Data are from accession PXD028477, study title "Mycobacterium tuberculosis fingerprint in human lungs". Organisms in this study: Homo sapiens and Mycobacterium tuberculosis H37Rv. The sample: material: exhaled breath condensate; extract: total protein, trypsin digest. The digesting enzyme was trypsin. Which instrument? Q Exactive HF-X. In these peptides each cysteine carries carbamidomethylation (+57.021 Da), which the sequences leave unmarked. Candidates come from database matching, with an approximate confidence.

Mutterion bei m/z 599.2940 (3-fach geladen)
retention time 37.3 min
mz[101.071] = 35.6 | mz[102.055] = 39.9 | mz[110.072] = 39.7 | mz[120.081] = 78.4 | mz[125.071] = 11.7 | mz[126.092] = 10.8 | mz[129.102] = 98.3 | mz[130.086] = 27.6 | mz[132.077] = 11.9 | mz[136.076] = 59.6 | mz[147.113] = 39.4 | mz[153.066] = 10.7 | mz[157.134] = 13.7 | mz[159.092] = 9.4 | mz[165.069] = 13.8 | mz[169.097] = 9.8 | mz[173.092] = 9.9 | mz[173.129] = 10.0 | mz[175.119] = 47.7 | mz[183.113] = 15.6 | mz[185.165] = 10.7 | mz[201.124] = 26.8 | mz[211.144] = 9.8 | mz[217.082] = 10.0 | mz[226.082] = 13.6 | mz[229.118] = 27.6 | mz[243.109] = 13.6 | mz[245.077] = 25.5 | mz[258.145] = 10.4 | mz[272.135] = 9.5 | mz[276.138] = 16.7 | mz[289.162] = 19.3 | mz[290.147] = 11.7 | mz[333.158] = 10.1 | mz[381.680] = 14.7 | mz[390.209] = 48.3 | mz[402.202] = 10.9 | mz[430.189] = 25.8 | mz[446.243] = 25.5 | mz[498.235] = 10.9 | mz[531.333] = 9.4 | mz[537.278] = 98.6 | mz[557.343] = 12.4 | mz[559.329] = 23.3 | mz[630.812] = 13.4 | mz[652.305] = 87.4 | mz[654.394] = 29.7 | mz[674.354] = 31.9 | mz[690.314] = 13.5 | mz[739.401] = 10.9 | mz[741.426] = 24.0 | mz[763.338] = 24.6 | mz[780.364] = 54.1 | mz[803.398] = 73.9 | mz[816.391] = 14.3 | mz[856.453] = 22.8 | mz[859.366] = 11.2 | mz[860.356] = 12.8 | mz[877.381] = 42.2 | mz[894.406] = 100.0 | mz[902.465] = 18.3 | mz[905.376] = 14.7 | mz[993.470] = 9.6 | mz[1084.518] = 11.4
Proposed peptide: M(+15.99)KGLIDEVNQDFTNR
ID confidence: 0.99
Other possibilities: none found
Precursor mass error: +1.7 ppm | Matched intensity: 61% | Bonds covered: 13 of 14 | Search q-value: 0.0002 | Source protein: Fibrinogen alpha chain (FGA, P02671) | Location: 70-84 | Species: Homo sapiens | Measured neutral mass: 1794.860 Da | Residues whose order the peaks leave open: M1-K2
Fragment assignments:
894.41,y7
537.28,y4
652.31,y5
120.08,imm F
803.40,b7
780.36,y6
390.21,y3
175.12,y1
877.38,y7-NH3
102.06,imm E
101.07,imm Q
674.35,b6
229.12,int. ID
201.12,int. ID-CO
245.08,int. DE
446.24,b4
763.34,y6-NH3
559.33,b5
289.16,y2
902.47,b8
276.14,b2
381.68,y6-H2O^2
243.11,int. NQ
739.40,b7-CH4SO
402.20,b7^2
333.16,b3
217.08,int. DE-CO
993.47,y8
272.14,y2-NH3
531.33,a5